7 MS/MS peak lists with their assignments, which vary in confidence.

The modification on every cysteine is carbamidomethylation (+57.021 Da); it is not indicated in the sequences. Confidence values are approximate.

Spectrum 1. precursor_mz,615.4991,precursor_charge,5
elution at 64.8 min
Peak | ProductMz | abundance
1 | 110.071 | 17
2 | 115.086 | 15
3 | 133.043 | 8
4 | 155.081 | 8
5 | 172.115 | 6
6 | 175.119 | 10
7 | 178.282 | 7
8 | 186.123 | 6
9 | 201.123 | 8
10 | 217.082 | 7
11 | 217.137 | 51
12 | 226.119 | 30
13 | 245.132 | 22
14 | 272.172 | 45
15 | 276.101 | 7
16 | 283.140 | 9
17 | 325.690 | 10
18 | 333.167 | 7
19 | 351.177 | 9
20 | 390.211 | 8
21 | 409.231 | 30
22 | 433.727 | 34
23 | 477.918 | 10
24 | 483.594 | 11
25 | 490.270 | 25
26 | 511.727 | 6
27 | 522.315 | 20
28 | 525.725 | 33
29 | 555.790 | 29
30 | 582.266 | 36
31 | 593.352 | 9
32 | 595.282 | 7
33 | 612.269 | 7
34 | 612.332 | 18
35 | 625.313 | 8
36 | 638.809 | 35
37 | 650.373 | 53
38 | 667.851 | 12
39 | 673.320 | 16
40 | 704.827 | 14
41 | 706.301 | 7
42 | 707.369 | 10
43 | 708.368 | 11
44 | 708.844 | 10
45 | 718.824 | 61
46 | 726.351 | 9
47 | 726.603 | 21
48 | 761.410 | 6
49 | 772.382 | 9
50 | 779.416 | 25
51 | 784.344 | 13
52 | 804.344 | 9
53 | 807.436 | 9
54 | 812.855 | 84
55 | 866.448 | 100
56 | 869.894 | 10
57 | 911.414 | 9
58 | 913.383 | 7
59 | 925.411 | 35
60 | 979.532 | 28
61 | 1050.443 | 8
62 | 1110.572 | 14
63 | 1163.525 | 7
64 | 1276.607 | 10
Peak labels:
immonium H	110.071
immonium C(cam)	133.043
int. GP	155.081
y1	175.119
a2	186.123
int. IS	201.123
int. SE	217.082
int. IM-CO	217.137
int. PQ	226.119
int. IM	245.132
y2	272.172
int. GPQ	283.140
y6++	325.690
b3-H2O	333.167
b3	351.177
y7++	390.211
y3	409.231
y8++	433.727
y13+++	483.594
y9++	490.270
y4	522.315
b9++	525.725
y10++	555.790
b10++	582.266
y5	593.352
y11++	612.332
b11++	638.809
y6	650.373
y12-NH3++	667.851
b12++	718.824
y7-H2O	761.410
y7	779.416
b13++	784.344
b14-NH3++	804.344
b14++	812.855
y8	866.448
b8	913.383
b16++	925.411
y9	979.532
b9	1050.443
y10	1110.572
b10	1163.525
b11	1276.607
Peptide: NVHNETSMHLLCMGPQIMISEGALHPR selected as M+1 [99%]
Molecular formula: C129H210N40O39S4
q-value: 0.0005
Residues whose order the peaks leave open: N1-H3, N4-M8, P15-Q16

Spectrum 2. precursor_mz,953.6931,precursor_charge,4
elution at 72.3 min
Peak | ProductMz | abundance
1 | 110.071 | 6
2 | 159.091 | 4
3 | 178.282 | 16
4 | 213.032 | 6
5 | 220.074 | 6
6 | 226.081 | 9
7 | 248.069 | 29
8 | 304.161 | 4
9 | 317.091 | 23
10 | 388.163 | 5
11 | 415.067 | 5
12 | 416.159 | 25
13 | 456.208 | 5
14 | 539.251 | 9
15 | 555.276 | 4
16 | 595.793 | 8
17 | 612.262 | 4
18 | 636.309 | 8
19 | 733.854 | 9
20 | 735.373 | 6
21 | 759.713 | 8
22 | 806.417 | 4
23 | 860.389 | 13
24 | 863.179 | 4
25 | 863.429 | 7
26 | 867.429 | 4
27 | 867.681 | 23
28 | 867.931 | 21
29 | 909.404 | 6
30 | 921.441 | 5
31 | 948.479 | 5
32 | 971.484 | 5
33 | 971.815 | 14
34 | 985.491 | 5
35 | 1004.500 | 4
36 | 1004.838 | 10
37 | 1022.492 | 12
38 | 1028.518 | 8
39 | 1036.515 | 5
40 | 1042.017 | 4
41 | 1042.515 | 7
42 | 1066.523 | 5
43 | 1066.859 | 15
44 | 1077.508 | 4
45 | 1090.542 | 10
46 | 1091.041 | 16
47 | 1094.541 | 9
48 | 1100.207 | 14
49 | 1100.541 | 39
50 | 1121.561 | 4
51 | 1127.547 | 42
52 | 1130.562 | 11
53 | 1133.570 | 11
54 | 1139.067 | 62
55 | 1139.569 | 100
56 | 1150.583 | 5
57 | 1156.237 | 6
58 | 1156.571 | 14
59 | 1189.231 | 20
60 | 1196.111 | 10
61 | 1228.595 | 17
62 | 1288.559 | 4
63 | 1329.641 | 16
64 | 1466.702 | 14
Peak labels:
immonium H	110.071
immonium W	159.091
a2	220.074
b2	248.069
y2	304.161
b3-H3PO4	317.091
b3	415.067
b4-H3PO4	416.159
y10-H2O++	555.276
y13++	733.854
y21+++	759.713
y7	860.389
y27+++	971.484
y27+++ isotope	971.815
y28+++	1004.500
y28+++ isotope	1004.838
y19++	1042.017
y19++ isotope	1042.515
y30+++	1066.523
y30+++ isotope	1066.859
y20++	1090.542
y20++ isotope	1091.041
y31+++	1100.207
y31+++ isotope	1100.541
y10	1127.547
y21-NH3++	1130.562
y21++	1139.067
y21++ isotope	1139.569
y11	1228.595
y12	1329.641
y13	1466.702
Peptide: SCS[Phospho]VTDAVAEQGHLPPPSVAYVHTTPGLPSGWEER [80%] or S[Phospho]CSVTDAVAEQGHLPPPSVAYVHTTPGLPSGWEER [5%]
Same sequence; the site is what is uncertain.

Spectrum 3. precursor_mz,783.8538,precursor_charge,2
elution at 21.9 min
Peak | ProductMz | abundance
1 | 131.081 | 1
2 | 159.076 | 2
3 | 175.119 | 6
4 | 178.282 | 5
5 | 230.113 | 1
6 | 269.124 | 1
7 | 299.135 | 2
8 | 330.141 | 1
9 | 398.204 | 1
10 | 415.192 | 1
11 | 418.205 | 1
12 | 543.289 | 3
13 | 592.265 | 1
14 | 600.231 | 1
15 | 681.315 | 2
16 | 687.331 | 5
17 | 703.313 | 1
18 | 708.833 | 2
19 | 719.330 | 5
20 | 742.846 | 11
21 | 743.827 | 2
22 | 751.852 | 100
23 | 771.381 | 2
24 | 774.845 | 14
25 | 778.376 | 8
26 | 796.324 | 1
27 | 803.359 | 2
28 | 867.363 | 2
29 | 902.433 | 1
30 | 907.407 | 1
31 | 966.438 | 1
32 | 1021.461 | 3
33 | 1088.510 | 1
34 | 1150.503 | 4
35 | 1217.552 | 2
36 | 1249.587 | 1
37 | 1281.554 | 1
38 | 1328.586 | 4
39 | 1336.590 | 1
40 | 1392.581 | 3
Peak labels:
a2	131.081
b2	159.076
b3	230.113
b4-H2O	299.135
b5-H2O	398.204
precursor-NH3++	774.845
y7	778.376
y9	1021.461
y10	1150.503
Peptide: SAASVENEPMSTSQK selected as M+1 [90%]
Molecular formula: C62H104N18O27S
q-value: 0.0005
Residues whose order the peaks leave open: S1-A2, S4-V5, N7-E8, P9-K15

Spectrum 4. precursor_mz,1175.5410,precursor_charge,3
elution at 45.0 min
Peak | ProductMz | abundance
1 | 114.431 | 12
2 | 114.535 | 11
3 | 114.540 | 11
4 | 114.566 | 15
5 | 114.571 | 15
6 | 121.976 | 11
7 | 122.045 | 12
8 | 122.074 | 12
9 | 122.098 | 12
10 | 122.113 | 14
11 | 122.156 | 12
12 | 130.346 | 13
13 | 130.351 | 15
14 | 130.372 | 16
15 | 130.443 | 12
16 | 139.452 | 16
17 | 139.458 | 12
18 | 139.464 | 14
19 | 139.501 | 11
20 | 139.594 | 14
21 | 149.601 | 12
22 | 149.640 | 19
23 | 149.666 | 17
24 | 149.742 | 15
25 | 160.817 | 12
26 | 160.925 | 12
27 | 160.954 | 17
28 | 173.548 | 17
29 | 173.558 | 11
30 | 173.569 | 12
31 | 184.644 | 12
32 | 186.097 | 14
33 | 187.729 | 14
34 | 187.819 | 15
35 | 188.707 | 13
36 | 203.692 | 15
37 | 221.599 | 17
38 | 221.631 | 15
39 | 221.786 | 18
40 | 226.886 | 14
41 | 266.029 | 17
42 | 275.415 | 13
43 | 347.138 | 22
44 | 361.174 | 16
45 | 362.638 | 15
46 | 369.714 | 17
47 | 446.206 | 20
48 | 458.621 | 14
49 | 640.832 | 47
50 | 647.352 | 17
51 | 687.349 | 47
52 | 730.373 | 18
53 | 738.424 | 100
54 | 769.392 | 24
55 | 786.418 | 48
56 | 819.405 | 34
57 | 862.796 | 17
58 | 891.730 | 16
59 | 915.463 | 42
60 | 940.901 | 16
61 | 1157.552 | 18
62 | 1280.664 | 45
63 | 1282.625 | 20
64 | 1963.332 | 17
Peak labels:
y7++	369.714
y13++	640.832
y7	738.424
y13	1280.664
y25++	1282.625
Peptide: TNSNNNNSNPCSEQDVLAQGVPSTAADPGPSKPR selected as M+1 [35%] or TN[Deamidated]SNNNNSNPCSEQDVLAQGVPSTAADPGPSKPR [5%]
Either deamidation, or the instrument picked a heavier isotope.

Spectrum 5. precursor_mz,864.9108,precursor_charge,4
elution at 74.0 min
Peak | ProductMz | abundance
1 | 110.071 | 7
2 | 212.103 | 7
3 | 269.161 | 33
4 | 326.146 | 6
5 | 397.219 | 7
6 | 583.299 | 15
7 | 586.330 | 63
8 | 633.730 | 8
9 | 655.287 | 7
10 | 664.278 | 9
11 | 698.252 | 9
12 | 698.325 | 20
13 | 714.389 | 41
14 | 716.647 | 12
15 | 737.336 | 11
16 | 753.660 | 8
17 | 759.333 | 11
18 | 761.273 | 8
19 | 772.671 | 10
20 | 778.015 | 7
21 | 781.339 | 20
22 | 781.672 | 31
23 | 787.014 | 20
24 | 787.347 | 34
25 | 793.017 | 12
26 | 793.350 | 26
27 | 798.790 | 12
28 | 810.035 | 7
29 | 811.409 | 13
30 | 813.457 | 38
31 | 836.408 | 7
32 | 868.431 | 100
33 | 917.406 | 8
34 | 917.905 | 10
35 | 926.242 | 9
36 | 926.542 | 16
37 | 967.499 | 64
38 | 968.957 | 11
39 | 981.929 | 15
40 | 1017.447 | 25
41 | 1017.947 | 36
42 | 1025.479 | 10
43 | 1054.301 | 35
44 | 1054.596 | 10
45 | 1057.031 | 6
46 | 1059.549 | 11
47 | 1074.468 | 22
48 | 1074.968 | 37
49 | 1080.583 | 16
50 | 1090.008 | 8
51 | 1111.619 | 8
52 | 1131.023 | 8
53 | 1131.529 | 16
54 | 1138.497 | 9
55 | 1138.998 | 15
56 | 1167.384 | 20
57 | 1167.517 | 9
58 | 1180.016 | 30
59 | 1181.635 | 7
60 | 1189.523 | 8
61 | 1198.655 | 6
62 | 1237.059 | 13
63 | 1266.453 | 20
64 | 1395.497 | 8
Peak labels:
immonium H	110.071
y2	269.161
y3	397.219
y4	583.299
b10++	664.278
y5	698.325
b18+++	716.647
b19+++	759.333
b20+++	793.017
b20+++ isotope	793.350
y6	811.409
y7	868.431
b15++	917.406
b15++ isotope	917.905
y8	967.499
b16++	981.929
b17++	1017.447
b17++ isotope	1017.947
b18-H3PO4++	1025.479
y19-NH3++	1057.031
b18++	1074.468
b18++ isotope	1074.968
y9	1080.583
b19++	1138.497
b19++ isotope	1138.998
b20-H2O++	1180.016
y10	1181.635
b21-NH3++	1237.059
Peptide: LWHQHS[Phospho]VTEEIGHAQEANQTLVGIDWQHL [70%] or LWHQHSVT[Phospho]EEIGHAQEANQTLVGIDWQHL [20%]
Same sequence; the site is what is uncertain.

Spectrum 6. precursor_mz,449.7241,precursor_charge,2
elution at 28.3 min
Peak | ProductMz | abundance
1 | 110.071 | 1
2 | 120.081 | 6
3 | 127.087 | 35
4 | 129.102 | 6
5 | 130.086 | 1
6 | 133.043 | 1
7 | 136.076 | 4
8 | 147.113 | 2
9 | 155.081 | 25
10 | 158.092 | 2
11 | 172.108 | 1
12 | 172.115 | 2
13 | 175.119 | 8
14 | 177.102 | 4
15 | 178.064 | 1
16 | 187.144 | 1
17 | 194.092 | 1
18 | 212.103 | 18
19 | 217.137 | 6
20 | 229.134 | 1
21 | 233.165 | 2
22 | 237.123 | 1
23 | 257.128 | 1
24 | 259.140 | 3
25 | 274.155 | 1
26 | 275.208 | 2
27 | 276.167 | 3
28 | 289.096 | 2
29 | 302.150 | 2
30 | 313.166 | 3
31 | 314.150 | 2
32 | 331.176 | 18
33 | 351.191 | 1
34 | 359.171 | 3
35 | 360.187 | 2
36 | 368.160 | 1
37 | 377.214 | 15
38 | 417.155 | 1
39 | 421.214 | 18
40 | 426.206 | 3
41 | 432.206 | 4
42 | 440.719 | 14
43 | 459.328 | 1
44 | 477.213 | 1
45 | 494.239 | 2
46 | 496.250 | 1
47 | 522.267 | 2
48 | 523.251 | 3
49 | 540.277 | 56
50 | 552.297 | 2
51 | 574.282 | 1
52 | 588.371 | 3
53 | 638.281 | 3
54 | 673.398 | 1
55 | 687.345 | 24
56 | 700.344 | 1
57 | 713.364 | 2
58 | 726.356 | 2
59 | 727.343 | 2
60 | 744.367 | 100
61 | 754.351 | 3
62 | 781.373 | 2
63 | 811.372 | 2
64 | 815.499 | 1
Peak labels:
immonium F	120.081
a2	127.087
immonium Y	136.076
b2	155.081
y1-NH3	158.092
y1	175.119
b3-H2O	194.092
b3	212.103
y2-NH3	259.140
y2	276.167
int. PGF	302.150
a4	331.176
b4	359.171
y3-NH3	360.187
int. GFY	368.160
y3	377.214
y7++	421.214
precursor-H2O++	440.719
y4-H2O	522.267
y4-NH3	523.251
y4	540.277
y5	687.345
y6-H2O	726.356
y6-NH3	727.343
y6	744.367
Peptide: GPGFYTTR [99%]
Molecular formula: C41H59N11O12
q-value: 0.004
Residues whose order the peaks leave open: none

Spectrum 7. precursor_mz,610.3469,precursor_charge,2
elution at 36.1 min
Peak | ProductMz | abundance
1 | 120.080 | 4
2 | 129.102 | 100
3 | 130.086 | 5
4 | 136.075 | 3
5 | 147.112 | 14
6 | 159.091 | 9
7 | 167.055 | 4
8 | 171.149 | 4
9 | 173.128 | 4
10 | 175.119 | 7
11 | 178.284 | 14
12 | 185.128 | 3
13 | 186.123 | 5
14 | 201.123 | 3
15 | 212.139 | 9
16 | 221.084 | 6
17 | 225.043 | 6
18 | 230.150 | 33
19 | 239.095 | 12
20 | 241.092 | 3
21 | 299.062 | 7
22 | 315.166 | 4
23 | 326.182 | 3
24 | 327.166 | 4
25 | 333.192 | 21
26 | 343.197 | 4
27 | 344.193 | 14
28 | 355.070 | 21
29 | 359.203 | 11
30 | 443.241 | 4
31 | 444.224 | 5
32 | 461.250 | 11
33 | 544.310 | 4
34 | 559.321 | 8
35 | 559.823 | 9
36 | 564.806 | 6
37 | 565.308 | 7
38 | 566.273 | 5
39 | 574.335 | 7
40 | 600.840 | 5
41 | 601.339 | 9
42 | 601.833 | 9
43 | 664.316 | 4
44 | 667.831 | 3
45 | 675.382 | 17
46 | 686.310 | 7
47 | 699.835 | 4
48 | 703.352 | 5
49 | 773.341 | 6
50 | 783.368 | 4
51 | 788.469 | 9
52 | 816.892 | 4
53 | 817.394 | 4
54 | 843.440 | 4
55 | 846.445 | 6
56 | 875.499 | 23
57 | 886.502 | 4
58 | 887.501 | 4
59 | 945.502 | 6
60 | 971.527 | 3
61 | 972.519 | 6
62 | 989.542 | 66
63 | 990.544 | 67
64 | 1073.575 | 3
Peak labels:
y1-H2O	129.102
y1-NH3	130.086
y1	147.112
immonium W	159.091
int. SL-CO	173.128
int. SL	201.123
b2-H2O	212.139
b2	230.150
int. NSL	315.166
b3-H2O	326.182
b3-NH3	327.166
y2	333.192
int. TLQ	343.197
b3	344.193
y3-H2O	443.241
y3-NH3	444.224
y3	461.250
b5	544.310
y9++	559.321
y9++ isotope	559.823
y4	574.335
precursor-H2O++	600.840
precursor-H2O++ isotope	601.339
y5	675.382
y6	788.469
y7	875.499
b8	886.502
b8 isotope	887.501
y8-H2O	971.527
y8-NH3	972.519
y8	989.542
y8 isotope	990.544
Peptide: TKNSLTLQWK selected as M+1 [99%]
Molecular formula: C55H91N15O16
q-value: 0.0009
Residues whose order the peaks leave open: none

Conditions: In terms of species, the sample is from Homo sapiens. The study asks how the lysosomal protein TMEM55B coordinates cellular responses to oxidative stress. GFP-tagged TMEM55B (wild type or the PPXY-motif mutant P66A) was immunoprecipitated from U2OS cells treated with or without sodium arsenite, and the interactors and ubiquitination sites of TMEM55B were identified by mass spectrometry. Digestion protease: trypsin. Instrument = Orbitrap Fusion Lumos; fragmentation = HCD.